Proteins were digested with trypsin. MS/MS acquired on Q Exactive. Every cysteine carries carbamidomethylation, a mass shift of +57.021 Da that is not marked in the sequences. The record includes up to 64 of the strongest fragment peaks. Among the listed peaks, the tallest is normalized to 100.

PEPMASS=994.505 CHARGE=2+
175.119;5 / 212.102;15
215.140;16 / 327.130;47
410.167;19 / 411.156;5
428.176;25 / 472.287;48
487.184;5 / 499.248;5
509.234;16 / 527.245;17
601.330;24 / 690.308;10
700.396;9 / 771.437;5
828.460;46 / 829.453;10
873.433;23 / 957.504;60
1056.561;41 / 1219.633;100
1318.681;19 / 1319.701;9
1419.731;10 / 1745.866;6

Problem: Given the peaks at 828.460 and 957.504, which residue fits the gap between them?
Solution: The gap equals 129.044 and corresponds to glutamate (E), which has a residue mass of 129.043.

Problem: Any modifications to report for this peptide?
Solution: Modifications to report: none.

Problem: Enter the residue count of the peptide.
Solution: It contains 18 residues.

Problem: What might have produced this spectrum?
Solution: ELPNDTVYVEGAVEPLSR
Reliability: 0.99

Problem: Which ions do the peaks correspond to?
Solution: y1 +R 175.119 | y4 +PLS 472.287 | y5 +E 601.330 | y6 +V 700.396 | y7 +A 771.437 | y8 +G 828.460 | y9 +E 957.504 | y10 +V 1056.561 | y11 +Y 1219.633 | y12 +V 1318.681 | y13 +T 1419.731 | y16 +PND 1745.866 | y16++ 873.433 | a2 215.140 | int. PN 212.102 | int. PND 327.130 | int. PNDT 428.176 | int. PNDTV 527.245 | int. PNDTVY 690.308